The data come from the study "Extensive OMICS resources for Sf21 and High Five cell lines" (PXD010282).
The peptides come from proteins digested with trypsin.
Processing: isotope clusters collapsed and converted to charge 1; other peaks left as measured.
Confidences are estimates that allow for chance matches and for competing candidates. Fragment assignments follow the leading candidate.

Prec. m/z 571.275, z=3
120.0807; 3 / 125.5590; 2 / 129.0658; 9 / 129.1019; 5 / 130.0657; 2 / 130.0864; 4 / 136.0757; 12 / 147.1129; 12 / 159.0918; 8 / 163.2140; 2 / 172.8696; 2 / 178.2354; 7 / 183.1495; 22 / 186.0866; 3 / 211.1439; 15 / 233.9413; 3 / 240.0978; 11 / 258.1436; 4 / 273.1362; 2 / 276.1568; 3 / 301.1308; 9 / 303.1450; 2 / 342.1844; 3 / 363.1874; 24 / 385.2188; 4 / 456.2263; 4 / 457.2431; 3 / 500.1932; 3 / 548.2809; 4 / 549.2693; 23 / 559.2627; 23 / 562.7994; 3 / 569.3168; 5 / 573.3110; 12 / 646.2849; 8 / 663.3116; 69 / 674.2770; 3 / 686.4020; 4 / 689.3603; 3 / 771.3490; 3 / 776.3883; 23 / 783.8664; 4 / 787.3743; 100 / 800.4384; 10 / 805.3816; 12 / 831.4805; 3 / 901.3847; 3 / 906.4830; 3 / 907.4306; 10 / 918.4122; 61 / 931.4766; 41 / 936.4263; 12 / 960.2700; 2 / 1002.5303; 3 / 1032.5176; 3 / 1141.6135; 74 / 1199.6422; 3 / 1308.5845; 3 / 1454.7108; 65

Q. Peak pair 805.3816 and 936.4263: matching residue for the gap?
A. It works out to 131.0447, which fits methionine (M) (residue mass 131.0405).

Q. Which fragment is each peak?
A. 129.10 y1-H2O, 130.07 y2-NH3++, 130.09 y1-NH3, 136.08 immonium Y, 147.11 y1, 159.09 immonium W, 240.10 b2-H2O, 258.14 y2-H2O, 273.14 internal NW-CO, 276.16 y2, 301.13 internal NW, 363.19 y3, 385.22 internal RLD, 548.28 internal YRLD, 549.27 y4, 559.26 b4-H2O, 646.28 y5-NH3, 663.31 y5, 776.39 y6, 787.37 b6-H2O, 805.38 b6, 907.43 y7, 918.41 b7-H2O, 936.43 b7, 1454.71 y11

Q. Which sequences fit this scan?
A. EQYRLDMINWSEK
Match confidence: 99%

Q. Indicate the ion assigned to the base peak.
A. mz=787.3743; ion=b6-H2O; description=the first 6 residues (EQYRLD), charge 1+ after loss of water

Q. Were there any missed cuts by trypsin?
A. 1, C-terminal to R4.